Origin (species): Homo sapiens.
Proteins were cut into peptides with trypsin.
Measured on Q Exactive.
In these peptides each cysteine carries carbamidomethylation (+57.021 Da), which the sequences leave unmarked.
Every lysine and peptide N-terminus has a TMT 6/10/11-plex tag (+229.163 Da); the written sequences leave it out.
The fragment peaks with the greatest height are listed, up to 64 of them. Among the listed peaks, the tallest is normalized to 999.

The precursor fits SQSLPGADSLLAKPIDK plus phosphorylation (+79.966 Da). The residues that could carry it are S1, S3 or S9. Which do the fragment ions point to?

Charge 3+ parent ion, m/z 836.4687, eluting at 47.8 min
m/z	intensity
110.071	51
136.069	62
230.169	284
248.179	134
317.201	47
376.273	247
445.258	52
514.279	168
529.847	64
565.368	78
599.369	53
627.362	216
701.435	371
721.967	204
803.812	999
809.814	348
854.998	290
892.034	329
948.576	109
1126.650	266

The assignment to S3 agrees with b1 at 317.201 and b2 at 445.258, while the assignment to S1 does not. For y9(2+) at 721.967, y13(2+) at 892.034 and y14(2+) at 948.576, S3 gives a match and placement on S9 gives none. site: S3 | peptide: SQS[+79.9663]LPGADSLLAKPIDK.

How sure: firm
Assigned peaks:
* 803.812 = parent-H3PO4(3+)
* 701.435 = y4
* 892.034 = y13(2+)
* 854.998 = b13-H3PO4(2+)
* 230.169 = intact tag
* 376.273 = y1
* 627.362 = b4-H3PO4
* 721.967 = y9(2+)
* 514.279 = b3-H3PO4
* 948.576 = y14(2+)
* 565.368 = y6(2+)
* 529.847 = y5(2+)
* 445.258 = b2
* 317.201 = b1